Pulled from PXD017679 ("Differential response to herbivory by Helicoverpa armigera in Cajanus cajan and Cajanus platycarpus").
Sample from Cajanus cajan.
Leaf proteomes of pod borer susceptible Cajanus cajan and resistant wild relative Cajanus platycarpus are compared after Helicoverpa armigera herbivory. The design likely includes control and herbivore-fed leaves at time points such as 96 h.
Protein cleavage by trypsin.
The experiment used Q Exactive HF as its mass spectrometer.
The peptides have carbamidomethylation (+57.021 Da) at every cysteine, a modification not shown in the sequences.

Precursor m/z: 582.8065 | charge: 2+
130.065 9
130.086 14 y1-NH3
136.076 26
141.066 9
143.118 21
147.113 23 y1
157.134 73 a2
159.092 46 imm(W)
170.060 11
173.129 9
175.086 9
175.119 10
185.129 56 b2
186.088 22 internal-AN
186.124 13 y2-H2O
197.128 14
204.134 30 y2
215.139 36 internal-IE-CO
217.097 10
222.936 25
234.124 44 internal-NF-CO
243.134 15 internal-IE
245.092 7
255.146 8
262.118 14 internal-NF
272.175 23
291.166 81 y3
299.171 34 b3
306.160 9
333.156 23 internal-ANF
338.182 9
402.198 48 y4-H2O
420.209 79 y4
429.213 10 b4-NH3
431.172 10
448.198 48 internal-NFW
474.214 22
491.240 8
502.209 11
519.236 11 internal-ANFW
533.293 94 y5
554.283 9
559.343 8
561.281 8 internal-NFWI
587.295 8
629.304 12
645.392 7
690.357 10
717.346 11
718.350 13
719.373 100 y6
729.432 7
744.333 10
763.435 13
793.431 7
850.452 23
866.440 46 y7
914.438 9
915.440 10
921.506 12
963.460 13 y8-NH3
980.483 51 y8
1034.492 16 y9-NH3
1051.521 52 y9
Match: IANFWIESGK - very strong
Modified residues: none | Calculated mass: 1163.5975 Da | Error: +0.8 ppm | Cleavages seen: 9 of 9 | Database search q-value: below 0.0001 | Protein: monodehydroascorbate reductase (NADH) (KK1_014061, A0A151SV13) | Protein's organism: Cajanus cajan | Precursor neutral mass: 1163.598 Da | Residues the ladder does not order: none